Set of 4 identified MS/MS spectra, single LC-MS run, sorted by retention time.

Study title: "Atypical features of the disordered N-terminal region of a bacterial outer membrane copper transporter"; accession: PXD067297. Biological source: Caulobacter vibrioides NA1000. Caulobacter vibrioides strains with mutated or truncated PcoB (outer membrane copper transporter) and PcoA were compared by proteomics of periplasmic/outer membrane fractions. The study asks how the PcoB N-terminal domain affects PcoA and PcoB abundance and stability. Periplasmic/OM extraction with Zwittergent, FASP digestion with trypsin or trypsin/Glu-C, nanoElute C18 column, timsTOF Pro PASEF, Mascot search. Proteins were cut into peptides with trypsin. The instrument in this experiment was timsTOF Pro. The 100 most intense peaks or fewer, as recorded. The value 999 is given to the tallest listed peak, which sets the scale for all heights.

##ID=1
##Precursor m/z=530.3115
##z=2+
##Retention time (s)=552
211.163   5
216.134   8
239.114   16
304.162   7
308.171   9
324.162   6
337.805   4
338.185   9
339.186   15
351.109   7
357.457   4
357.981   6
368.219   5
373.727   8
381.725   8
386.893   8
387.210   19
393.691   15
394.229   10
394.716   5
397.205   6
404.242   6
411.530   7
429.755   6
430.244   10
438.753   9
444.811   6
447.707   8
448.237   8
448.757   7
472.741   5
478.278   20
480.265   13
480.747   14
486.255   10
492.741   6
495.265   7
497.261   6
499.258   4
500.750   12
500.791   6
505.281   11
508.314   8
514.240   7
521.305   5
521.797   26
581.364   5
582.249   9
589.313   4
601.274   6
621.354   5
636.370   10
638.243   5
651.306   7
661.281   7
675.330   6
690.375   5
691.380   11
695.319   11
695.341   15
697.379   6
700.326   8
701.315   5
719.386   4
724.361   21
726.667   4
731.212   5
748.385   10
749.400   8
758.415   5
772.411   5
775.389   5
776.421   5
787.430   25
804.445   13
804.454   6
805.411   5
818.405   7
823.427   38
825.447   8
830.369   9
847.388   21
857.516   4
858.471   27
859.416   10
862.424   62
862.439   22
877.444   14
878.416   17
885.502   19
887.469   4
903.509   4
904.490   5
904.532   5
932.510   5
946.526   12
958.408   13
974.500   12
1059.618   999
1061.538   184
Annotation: 480.265: y4+, 636.370: y5+ +R, 804.445: y7+ +PA, 946.526: y9+ +AA, 885.502: b9+, 690.375: y6-NH3+, 787.430: y7-NH3+, 858.471: y8-NH3+, 857.516: a9+, 521.305: prec-H2O++, 521.797: prec-NH3++, 1059.618: prec+
Proposed sequence: LAAPARPAHR
Estimated confidence: fairly confident, 90%
Competing matches: none found
Modifications: none; Matched intensity: 54%; From protein: PiuB-related membrane protein (CCNA_03616, A0A0H3CDU1); Species: Caulobacter vibrioides; Neutral mass: 1058.608 Da; Order not shown by the fragments: P4-A5, P7-H9
Looks chimeric with: THKIEDYR, 2+, precursor 531.27. Ions: 239.114: b2+, 338.185: y2+, 582.249: y4+, 695.341: y5+, 724.361: b6+, 823.427: y6+

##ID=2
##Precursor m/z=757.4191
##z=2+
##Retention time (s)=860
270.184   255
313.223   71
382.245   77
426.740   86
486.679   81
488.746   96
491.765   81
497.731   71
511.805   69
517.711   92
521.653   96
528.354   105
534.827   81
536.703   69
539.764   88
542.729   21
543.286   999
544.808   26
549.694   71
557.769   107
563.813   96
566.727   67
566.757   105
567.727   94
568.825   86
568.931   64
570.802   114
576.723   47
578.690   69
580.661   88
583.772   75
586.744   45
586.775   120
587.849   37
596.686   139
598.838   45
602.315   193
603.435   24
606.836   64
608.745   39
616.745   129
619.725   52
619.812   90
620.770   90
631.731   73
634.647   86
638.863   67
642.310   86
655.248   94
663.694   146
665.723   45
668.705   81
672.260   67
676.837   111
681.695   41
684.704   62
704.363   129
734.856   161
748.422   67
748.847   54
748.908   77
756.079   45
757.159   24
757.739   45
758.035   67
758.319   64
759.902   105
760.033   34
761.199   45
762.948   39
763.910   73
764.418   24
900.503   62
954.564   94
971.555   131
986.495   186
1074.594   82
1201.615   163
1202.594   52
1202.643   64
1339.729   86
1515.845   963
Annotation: 543.286: y5+, 986.495: y9+, 1201.615: y11+ +SK, 313.223: b3+ +AKI, 528.354: b5+ +SK, 971.555: b9+, 1339.729: b13+, 382.245: b4-H2O+, 748.422: prec-H2O++, 748.908: prec-NH3++
Proposed sequence: AKISKDNTLPVGDR
Estimated confidence: fairly confident, 90%
Competing matches: none found
Modifications: none; Matched intensity: 23%; From protein: Ferrichrome-iron receptor (CCNA_01856, A0A0H3C999); Species: Caulobacter vibrioides; Neutral mass: 1512.824 Da; Order not shown by the fragments: A1-I3, S4-K5, D6-L9, P10-D13

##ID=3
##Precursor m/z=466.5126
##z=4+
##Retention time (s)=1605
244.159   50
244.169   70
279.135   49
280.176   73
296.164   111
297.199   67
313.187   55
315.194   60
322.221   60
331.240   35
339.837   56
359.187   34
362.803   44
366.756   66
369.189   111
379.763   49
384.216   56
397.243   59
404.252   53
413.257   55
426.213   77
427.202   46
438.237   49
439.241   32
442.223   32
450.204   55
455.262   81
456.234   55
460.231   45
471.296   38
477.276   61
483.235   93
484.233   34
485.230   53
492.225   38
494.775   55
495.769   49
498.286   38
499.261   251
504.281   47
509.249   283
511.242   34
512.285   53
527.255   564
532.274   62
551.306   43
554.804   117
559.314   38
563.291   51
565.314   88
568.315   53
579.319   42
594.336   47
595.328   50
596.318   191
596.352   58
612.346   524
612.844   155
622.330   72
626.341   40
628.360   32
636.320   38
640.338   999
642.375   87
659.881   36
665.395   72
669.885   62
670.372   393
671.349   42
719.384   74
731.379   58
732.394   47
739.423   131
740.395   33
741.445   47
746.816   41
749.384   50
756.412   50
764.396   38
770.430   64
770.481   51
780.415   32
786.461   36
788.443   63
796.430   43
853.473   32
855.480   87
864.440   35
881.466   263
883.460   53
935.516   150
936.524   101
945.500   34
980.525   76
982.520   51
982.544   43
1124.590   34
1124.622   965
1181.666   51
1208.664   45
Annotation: 244.169: y2+ +PK, 455.262: y4+ +PN, 665.395: y6+ +PI, 512.285: y9++ +AMR, 1124.622: y10+ +T, 612.346: y11++ +V, 369.189: b3+ +RPD, 426.213: b4+ +G, 527.255: b5+ +T, 640.338: b6+ +L, 739.423: b7+ +V, 438.237: y4-NH3+, 935.516: y8-NH3+, 659.881: y12-H2O++, 796.430: y15-H2O++, 509.249: b5-H2O+, 622.330: b6-H2O+, 499.261: a5+, 359.187: internal AMR, 456.234: internal AMRP, 460.231: internal TAMR, 498.286: internal MRPI, 612.844: y11++ isotope, 936.524: y8-NH3+ isotope
Proposed sequence: RPDGTLVTAMRPIPNPK
Estimated confidence: confident, 99%
Competing matches: none found
Modifications: none; Matched intensity: 51%; From protein: Stalk-specific protein X (stpX, A0A0H3C927); Species: Caulobacter vibrioides; Neutral mass: 1862.021 Da; Order not shown by the fragments: R1-D3, A9-R11, P12-I13, P14-N15, P16-K17

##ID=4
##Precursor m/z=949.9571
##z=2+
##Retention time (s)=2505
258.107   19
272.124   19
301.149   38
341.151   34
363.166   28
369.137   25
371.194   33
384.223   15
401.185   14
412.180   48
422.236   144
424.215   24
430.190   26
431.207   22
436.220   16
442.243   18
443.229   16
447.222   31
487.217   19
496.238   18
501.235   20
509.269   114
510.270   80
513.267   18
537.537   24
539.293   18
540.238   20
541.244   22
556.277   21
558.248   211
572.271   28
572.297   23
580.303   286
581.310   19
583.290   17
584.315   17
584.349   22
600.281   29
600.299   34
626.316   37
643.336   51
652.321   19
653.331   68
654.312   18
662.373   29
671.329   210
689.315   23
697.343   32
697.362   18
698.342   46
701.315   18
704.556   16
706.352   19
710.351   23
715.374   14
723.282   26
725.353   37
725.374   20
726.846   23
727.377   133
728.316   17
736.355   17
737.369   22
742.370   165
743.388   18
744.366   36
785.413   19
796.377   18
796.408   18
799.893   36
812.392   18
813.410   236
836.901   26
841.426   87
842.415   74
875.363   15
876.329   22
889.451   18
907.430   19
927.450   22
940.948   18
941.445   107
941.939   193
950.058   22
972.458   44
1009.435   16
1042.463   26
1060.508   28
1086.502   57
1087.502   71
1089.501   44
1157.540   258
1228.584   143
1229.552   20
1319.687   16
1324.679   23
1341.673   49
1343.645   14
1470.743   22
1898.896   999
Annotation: 422.236: y3+ +FQK, 509.269: y4+ +S, 580.303: y5+ +A, 727.377: y6+ +F, 841.426: y7+ +N, 972.458: y8+ +M, 1086.502: y9+ +N, 1157.540: y10+ +A, 1228.584: y11+ +A, 1341.673: y12+ +L, 799.893: y14++ +EQ, 301.149: b4+, 430.190: b5+ +E, 558.248: b6+ +Q, 671.329: b7+ +L, 742.370: b8+ +A, 813.410: b9+ +A, 927.450: b10+ +N, 710.351: y6-NH3+, 726.846: y13-NH3++, 412.180: b5-H2O+, 540.238: b6-H2O+, 653.331: b7-H2O+, 654.312: b7-NH3+, 725.353: b8-NH3+, 796.377: b9-NH3+, 643.336: a7+, 785.413: a9+, 940.948: prec-H2O++, 941.445: prec-NH3++, 1898.896: prec+, 258.107: internal EQ, 272.124: internal AAE, 363.166: internal SFQ, 371.194: internal EQL, 384.223: internal QLAA, 510.270: y4+ isotope, 581.310: y5+ isotope, 941.939: prec-NH3++ isotope, 1087.502: y9+ isotope
Proposed sequence: ASAAEQLAANMNFASFQK
Estimated confidence: confident, 99%
Competing matches: none found
Modifications: none; Matched intensity: 75%; From protein: Protein translocase subunit SecY (secY, A0A0H3C710); Species: Caulobacter vibrioides; Neutral mass: 1897.900 Da; Order not shown by the fragments: A1-A4, F16-K18